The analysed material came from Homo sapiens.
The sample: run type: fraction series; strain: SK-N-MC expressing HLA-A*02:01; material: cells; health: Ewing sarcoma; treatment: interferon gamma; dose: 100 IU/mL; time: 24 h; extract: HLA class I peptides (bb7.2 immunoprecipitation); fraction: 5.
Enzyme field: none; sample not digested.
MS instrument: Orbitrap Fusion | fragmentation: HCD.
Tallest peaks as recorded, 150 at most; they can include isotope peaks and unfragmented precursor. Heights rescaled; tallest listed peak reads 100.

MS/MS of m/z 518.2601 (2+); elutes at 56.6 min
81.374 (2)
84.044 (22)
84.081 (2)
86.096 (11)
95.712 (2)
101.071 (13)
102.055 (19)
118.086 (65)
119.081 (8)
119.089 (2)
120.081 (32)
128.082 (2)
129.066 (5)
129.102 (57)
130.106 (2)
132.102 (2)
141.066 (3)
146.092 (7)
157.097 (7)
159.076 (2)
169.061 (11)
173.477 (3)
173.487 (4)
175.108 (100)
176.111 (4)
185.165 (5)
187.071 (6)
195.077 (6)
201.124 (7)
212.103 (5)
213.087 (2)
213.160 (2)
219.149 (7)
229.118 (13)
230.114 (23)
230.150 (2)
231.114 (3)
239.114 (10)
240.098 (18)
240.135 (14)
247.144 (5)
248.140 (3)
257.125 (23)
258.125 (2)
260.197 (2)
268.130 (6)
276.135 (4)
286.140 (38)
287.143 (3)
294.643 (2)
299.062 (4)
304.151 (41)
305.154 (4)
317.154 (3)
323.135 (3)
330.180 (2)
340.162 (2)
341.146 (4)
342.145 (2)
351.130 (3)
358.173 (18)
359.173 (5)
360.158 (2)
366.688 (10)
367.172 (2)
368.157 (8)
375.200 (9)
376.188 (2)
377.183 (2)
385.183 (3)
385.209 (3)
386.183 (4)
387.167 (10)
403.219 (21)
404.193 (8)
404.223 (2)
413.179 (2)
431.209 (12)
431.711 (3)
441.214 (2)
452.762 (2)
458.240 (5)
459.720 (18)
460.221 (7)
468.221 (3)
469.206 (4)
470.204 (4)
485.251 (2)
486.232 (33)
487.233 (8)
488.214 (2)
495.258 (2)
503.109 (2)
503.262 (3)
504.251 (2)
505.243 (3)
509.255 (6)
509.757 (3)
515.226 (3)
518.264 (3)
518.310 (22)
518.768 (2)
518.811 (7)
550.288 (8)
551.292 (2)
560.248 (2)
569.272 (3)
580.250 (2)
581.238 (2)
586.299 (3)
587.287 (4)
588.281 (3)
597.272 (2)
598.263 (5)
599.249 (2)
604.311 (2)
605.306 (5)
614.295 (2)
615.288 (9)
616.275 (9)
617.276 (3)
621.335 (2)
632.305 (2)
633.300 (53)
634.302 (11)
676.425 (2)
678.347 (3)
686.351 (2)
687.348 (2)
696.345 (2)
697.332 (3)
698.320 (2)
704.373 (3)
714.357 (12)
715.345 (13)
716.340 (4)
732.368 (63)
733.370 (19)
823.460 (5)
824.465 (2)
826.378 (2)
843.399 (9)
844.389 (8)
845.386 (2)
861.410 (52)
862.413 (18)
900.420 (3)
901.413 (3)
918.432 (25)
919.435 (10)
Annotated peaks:
ion	m/z
y2	175.11
y1	118.09
b6	732.37
b5	633.30
b7	861.41
y3	304.15
y3-H2O	286.14
b4	486.23
imm. F	120.08
b8	918.43
b2	230.11
internal QQ	257.13
imm. E-H2O	84.04
y4	403.22
b6 isotope	733.37
imm. E	102.06
b7 isotope	862.41
b3	358.17
imm. Q	101.07
internal VE	229.12
b6-NH3	715.35
b6-H2O	714.36
b5 isotope	634.30
internal EG-H2O	169.06
b8 isotope	919.44
b5-NH3	616.28
b5-H2O	615.29
b7-H2O	843.40
internal QFV	375.20
y5	550.29
internal QQF	404.19
b7-NH3	844.39
b4 isotope	487.23
internal FV-CO	219.15
y2-H2O	157.10
internal VE-CO	201.12
internal EG	187.07
parent-H2O++	509.26
b2-H2O	212.10
internal FV	247.14
a5	605.31
a4	458.24
b4-NH3	469.21
internal QF	276.14
y2 isotope	176.11
b3-NH3	341.15
y3 isotope	305.15
internal QQFV	503.26
b8-NH3	901.41
y6	678.35
b5-NH3 isotope	617.28
y4-H2O	385.21
internal QF-CO	248.14
parent-H2O++ isotope	509.76
internal QQQ	385.18
y3-H2O isotope	287.14
b8-H2O	900.42
a6	704.37
b4-H2O	468.22
internal FVE	376.19
b3-H2O	340.16
a3	330.18
y4 isotope	404.22
b7-NH3 isotope	845.39
internal QQ isotope	258.13
b2-NH3	213.09
internal EG-CO	159.08
y1 isotope	119.09
y5 isotope	551.29
Peptide matches:
- TQQQFVEGV (fair)
- QTQQFVEGV (speculative)
These differ by one swap of neighbours.